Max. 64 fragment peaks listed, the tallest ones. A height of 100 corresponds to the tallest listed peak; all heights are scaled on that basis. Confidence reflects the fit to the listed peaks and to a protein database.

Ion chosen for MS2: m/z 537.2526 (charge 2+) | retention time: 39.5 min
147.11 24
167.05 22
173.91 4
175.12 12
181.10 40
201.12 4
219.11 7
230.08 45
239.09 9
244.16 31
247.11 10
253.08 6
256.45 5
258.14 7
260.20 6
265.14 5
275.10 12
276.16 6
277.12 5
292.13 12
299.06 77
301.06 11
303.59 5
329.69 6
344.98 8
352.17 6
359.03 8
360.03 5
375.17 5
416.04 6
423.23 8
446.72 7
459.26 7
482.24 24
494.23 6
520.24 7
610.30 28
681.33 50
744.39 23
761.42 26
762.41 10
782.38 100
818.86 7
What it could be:
- YQTAQGSYR [0.99]
Error: -2.9 ppm
Cleavages seen: 5 of 8
Measured neutral mass: 1072.491 Da
Order not shown by the fragments: Y1-Q2, G6-Y8
Annotated peaks: y1 +R (175.12); y4 +GSY (482.24); y5 +Q (610.30); y6 +A (681.33); y7 +T (782.38); b2 +YQ (292.13); y8-H2O++ (446.72); b2-NH3 (275.10); b3-H2O (375.17)

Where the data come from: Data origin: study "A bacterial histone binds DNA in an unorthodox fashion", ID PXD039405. Experimental condition: organism: Bdellovibrio bacteriovorus; material: cells; extract: whole cell extract; method: Q Exactive, HCD, 120 min gradient. Enzyme used for proteolysis: trypsin. Precursors were fragmented using HCD.